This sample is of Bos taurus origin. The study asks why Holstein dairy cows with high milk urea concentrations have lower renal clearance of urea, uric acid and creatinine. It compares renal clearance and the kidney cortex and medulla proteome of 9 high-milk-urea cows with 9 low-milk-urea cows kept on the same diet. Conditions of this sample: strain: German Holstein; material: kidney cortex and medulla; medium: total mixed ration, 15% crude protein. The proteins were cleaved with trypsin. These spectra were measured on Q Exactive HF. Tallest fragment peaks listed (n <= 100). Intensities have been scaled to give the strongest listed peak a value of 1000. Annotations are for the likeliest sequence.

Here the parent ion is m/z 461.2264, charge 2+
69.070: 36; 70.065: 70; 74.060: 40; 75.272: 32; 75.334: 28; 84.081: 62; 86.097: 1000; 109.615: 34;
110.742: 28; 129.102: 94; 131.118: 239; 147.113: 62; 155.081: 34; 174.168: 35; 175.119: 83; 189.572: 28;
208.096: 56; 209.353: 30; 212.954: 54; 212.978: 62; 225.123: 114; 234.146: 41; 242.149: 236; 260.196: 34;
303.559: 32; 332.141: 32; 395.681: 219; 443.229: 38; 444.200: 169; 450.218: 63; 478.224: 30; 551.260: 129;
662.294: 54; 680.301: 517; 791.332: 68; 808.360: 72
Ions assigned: immonium L/I 86.097, y(5) 680.301, b(2) 242.149, y(6)-18^2 395.681, y(4) 551.260, b(2)-17 225.123, y(1) 175.119, y(6) 808.360, y(6)-17 791.332, y(5)-18 662.294, immonium T 74.060, y(2)-17 332.141
Likeliest peptide: IQETTC(pam)R
Confidence in the match: 0.99
Monoisotopic mass: 920.4386 Da; Mass error: -0.3 ppm; Backbone bonds with an ion: 4 of 6; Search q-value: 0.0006; Species: Bos taurus; Order not shown by the fragments: T4-C6